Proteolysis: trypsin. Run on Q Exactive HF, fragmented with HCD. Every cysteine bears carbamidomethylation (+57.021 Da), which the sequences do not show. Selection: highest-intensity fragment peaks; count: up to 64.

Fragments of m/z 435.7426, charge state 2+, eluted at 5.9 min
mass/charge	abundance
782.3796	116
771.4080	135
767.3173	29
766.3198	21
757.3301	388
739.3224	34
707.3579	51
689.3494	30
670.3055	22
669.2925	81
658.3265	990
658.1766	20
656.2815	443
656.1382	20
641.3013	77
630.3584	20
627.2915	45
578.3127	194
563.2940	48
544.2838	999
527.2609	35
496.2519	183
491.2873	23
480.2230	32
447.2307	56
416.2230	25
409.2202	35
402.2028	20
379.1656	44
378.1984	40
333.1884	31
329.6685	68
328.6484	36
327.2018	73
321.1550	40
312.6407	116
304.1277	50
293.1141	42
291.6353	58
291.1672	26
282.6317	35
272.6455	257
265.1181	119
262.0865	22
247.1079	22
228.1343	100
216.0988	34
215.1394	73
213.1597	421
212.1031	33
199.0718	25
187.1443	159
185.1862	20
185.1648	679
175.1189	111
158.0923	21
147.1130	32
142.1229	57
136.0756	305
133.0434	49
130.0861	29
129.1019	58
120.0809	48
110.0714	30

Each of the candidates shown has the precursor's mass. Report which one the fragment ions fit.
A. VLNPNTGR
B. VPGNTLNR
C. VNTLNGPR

VLNPNTGR (A).

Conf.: 0.99
Ion assignments: 158.0923 (y1-NH3), 175.1189 (y1), 185.1648 (a2), 212.1031 (internal NP), 213.1597 (b2), 216.0988 (internal NT), 228.1343 (internal LN), 272.6455 (y5++), 321.1550 (y6-NH3++), 327.2018 (b3), 329.6685 (y6++), 333.1884 (y3), 447.2307 (y4), 527.2609 (y5-NH3), 544.2838 (y5), 641.3013 (y6-NH3), 658.3265 (y6), 771.4080 (y7)